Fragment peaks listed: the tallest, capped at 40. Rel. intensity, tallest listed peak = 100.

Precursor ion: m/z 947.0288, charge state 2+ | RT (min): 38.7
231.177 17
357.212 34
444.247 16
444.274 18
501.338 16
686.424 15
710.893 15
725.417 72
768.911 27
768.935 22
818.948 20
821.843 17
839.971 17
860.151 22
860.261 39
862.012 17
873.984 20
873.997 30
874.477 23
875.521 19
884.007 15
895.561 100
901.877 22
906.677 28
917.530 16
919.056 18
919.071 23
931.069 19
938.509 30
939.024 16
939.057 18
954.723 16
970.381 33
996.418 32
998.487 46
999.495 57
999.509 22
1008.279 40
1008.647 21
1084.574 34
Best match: HMESRIMIPLKISPLQ, probability 90%
Modifications: none
Formula: C84H145N23O22S2
Theoretical neutral mass: 1892.0376 Da
Intensity explained: 39%
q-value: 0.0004
Order taken from the database: H1-M7, P9-I12, P14-L15
Annotated peaks:
231.177 17 ?
357.212 34 y3
444.247 16 y4
444.274 18 ?
501.338 16 ?
686.424 15 ?
710.893 15 ?
725.417 72 b12²⁺
768.911 27 ?
768.935 22 b13²⁺
818.948 20 ?
821.843 17 ?
839.971 17 ?
860.151 22 ?
860.261 39 ?
862.012 17 ?
873.984 20 ?
873.997 30 b15²⁺
874.477 23 ?
875.521 19 ?
884.007 15 ?
895.561 100 y8
901.877 22 ?
906.677 28 ?
917.530 16 ?
919.056 18 ?
919.071 23 ?
931.069 19 ?
938.509 30 parent-NH3²⁺
939.024 16 ?
939.057 18 ?
954.723 16 ?
970.381 33 ?
996.418 32 ?
998.487 46 b8
999.495 57 b8+i
999.509 22 ?
1008.279 40 ?
1008.647 21 y9
1084.574 34 ?

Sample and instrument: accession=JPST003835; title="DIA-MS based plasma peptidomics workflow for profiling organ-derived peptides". Source organism: Mus musculus. Endogenous peptide extraction from mouse plasma (6 µL equivalent) and organs (400 µg equivalent); timsTOF HT LC-MS with DDA and DIA acquisition; some liver DDA runs compare precursor charge ranges 1-5 and 2-5. Sample conditions: material: liver; extract: endogenous peptide extract. A protease was not used on the sample before the peptides were measured. Run on timsTOF HT.